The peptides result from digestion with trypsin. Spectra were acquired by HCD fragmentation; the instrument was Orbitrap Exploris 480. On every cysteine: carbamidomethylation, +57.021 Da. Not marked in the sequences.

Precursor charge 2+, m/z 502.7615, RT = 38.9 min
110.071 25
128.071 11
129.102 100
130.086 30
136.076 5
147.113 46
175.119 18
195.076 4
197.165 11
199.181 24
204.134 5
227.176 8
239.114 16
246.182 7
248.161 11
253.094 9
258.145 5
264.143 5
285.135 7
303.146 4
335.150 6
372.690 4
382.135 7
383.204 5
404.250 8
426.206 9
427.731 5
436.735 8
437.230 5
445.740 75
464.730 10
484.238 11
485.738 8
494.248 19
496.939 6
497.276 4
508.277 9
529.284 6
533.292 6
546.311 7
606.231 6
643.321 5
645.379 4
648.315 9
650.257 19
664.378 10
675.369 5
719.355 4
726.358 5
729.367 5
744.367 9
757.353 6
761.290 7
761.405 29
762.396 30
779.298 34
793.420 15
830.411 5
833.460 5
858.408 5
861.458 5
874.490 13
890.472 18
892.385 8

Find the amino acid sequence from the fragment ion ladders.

Precursor: m/z 502.7615; charge: 2+; neutral mass: 1003.508 Da.

The y ladder begins at 19.018 (water plus a proton) and is read from the C-terminus:
y1 147.113: +128.095 = K
y2 248.161: +101.048 = T
y4 508.277: +260.116 = maybe L/I + M(+15.99), or P + Y; order not shown
y5 664.378: +156.101 = R
y6 793.420: +129.042 = E
y7 890.472: +97.052 = P
The gap from the last y ion to the whole peptide (MH+) is 114.04, which corresponds to N

These singly charged ions give only part of the sequence: NPER<260.116>TK.

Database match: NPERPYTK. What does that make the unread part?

Gap 260.116 -> PY (260.116)
Whole peptide: calculated 1003.509 Da, measured 1003.508.

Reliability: 0.99
Identified fragments:
- y1 +K, 147.113
- y2 +T, 248.161
- y4 +PY, 508.277
- y5 +R, 664.378
- y6 +E, 793.420
- y7 +P, 890.472
- y7 2+, 445.740
- b7, 858.408
- y1-H2O, 129.102
- y1-NH3, 130.086
- y7-H2O 2+, 436.735
- y7-NH3 2+, 437.230
- b2-NH3, 195.076
- a7, 830.411
- precursor-NH3 2+, 494.248
- int(PER), 383.204
- int(PERPY), 643.321
- int(PERPYT), 744.367
- imm. Y, 136.076